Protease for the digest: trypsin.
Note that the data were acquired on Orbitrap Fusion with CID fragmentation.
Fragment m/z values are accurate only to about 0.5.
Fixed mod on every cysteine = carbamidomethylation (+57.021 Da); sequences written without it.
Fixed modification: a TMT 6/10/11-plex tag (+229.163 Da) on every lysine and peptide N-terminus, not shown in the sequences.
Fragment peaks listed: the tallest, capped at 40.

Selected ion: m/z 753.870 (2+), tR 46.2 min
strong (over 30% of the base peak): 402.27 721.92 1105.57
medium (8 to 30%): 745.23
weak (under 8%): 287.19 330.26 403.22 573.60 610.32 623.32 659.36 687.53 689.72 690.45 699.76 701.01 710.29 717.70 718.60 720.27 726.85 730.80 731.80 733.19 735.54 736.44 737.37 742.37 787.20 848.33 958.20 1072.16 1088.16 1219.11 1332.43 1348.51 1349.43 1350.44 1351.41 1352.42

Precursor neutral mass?
Mass (neutral) 1505.725 Da, computed as (m/z − 1.00728) × 2.

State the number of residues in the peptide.
It has 11 residues.

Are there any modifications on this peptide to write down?
No.

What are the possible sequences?
GDPCQGNNFLR
Conf.: 99%

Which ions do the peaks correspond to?
m/z 1105.57: y9
m/z 402.27: b2
m/z 720.27: y6
m/z 1332.43: b10
m/z 659.36: b4
m/z 787.20: b5
m/z 287.19: b1
m/z 403.22: b2+i
m/z 848.33: y7

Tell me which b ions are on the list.
b1, b2, b4, b5 and b10.

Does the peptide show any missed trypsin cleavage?
Zero missed sites.

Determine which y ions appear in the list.
y6, y7 and y9.

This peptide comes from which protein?
PAN2-PAN3 deadenylation complex catalytic subunit PAN2 (PAN2, Q504Q3), residues 572 to 582.